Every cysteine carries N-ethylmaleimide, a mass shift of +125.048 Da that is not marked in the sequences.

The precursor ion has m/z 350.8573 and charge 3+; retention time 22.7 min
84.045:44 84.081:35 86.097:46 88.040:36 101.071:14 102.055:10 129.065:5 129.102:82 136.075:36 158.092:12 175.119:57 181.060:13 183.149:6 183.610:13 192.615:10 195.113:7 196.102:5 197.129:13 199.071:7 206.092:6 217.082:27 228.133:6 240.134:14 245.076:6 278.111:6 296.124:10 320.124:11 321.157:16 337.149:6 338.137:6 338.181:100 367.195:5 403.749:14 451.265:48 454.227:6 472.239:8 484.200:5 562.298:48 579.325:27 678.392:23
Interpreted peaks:
y2: 338.18
y1: 175.12
y4-NH3: 562.30
y3: 451.27
imm L/I: 86.10
imm E-H2O: 84.05
a1: 88.04
imm Y: 136.08
imm K-NH3: 84.08
y4: 579.33
a2: 217.08
y5: 678.39
y2-NH3: 321.16
imm Q: 101.07
y6^2: 403.75
y1-NH3: 158.09
imm E: 102.06
b4: 472.24
b2: 245.08
VQ internal: 228.13
b4-H2O: 454.23
Peptide: DEKVQLYR
Probability: 0.99
Modified residues: none
Elemental formula: C46H75N13O15
Monoisotopic mass: 1049.5506 Da
Precursor mass error: -0.5 ppm
Intensity explained: 73%
Bonds covered: 6 of 7
Organism: Rattus norvegicus
Precursor neutral mass: 1049.550 Da

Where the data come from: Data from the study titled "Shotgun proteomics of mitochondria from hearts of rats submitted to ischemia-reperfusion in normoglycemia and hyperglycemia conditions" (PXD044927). Sample species: Rattus norvegicus. Study of how hyperglycemia affects heart sensitivity to ischemia-reperfusion. Isolated rat hearts were perfused ex vivo with normoglycemic or hyperglycemic Krebs-Henseleit buffer and submitted to ischemia-reperfusion, and cardiac mitochondria were analysed by label-free shotgun proteomics. Experimental condition: material: cardiac mitochondria; treatment: ex vivo ischemia-reperfusion; medium: hyperglycemic Krebs-Henseleit buffer. Digestion protease: trypsin. Instrument for these spectra: Q Exactive HF.